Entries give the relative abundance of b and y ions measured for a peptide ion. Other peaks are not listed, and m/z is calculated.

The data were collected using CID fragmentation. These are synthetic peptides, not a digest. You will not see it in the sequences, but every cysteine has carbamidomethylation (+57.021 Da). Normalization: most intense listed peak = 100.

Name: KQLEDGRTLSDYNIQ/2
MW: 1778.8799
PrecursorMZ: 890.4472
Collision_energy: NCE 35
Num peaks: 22
499.287 1 b4
537.267 4 y4
614.314 12 b5
622.318 4 b11^2
703.849 3 b12^2
739.326 2 y6
760.871 34 b13^2
762.370 9 y13^2
817.413 100 b14^2
826.400 5 y14^2
827.437 4 b7
928.485 1 b8
1041.569 7 b9
1128.601 2 b10
1166.580 20 y10
1243.628 18 b11
1281.607 4 y11
1406.691 4 b12
1410.650 2 y12
1520.734 2 b13
1523.734 5 y13
1633.818 1 b14

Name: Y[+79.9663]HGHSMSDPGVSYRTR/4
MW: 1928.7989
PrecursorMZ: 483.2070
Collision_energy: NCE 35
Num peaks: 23
191.052 1 b2^2
288.092 4 b4^2
312.507 5 y8^3
331.608 7 b5^2
332.441 2 b8^3
350.849 2 y9^3
381.096 8 b2
397.128 4 b6^2
419.730 3 y7^2
423.540 2 y11^3
432.268 4 y3
440.644 2 b7^2
452.551 1 y12^3
468.257 100 y8^2
498.158 26 b8^2
517.244 5 y14^3
525.770 4 y9^2
546.684 1 b9^2
569.286 18 y10^2
575.176 9 b4
634.806 6 y11^2
662.208 2 b5
678.322 3 y12^2

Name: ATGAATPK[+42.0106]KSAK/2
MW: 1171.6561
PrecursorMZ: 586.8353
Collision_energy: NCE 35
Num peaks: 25
173.092 4 b2
218.150 2 y2
230.114 2 b3
301.151 13 b4
305.182 8 y3
350.721 3 y6^2
372.188 6 b5
433.277 2 y4
436.764 19 y8^2
472.282 22 y9^2
473.235 8 b6
478.264 2 b10^2
500.793 99 y10^2
513.783 4 b11^2
551.317 46 y11^2
570.288 3 b7
603.382 2 y5
700.435 100 y6
740.394 3 b8
801.483 62 y7
868.489 4 b9
872.520 56 y8
943.557 2 y9
1000.579 10 y10
1026.558 27 b11

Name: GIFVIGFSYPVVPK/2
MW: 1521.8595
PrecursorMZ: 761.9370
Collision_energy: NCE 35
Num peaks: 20
244.166 36 y2
318.181 7 b3
343.234 6 y3
417.250 17 b4
530.334 17 b5
539.355 41 y5
587.355 12 b6
603.350 1 y11^2
676.884 6 y12^2
702.419 35 y6
734.424 18 b7
789.451 24 y7
821.456 21 b8
936.519 23 y8
984.519 15 b9
993.540 58 y9
1106.625 17 y10
1180.640 11 b11
1205.693 2 y11
1279.708 100 b12

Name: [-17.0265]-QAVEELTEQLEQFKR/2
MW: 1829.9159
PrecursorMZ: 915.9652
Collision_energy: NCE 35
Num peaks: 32
282.145 11 b3
303.214 5 y2
411.187 10 b4
450.282 21 y3
474.767 2 y7^2
539.288 4 y8^2
540.230 40 b5
578.341 38 y4
589.812 15 y9^2
646.354 21 y10^2
653.314 27 b6
707.383 45 y5
710.875 22 y11^2
754.362 23 b7
775.396 32 y12^2
820.468 47 y6
824.931 12 y13^2
828.909 9 b14^2
860.449 11 y14^2
883.404 25 b8
948.526 53 y7
1011.463 4 b9
1077.569 58 y8
1124.547 22 b10
1178.616 100 y9
1253.590 3 b11
1291.700 30 y10
1381.648 3 b12
1420.743 6 y11
1528.717 10 b13
1549.786 1 y12
1656.812 2 b14

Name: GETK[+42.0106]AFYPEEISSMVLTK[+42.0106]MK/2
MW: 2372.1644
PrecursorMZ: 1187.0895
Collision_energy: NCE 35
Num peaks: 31
448.259 3 y3
458.225 1 b4
529.262 4 b5
549.307 3 y4
662.391 5 y5
676.330 7 b6
761.459 3 y6
767.896 2 y13^2
839.393 20 b7
849.428 1 y14^2
892.499 2 y7
936.446 2 b8
979.531 6 y8
1043.534 3 y17^2
1048.516 1 b18^2
1065.489 2 b9
1066.563 16 y9
1094.057 2 y18^2
1114.037 3 b19^2
1179.648 2 y10
1307.615 7 b11
1308.690 8 y11
1394.647 1 b12
1437.733 2 y12
1534.786 100 y13
1697.849 28 y14
1711.788 4 b15
1824.872 4 b16
1844.917 10 y15
1915.954 4 y16
1925.920 2 b17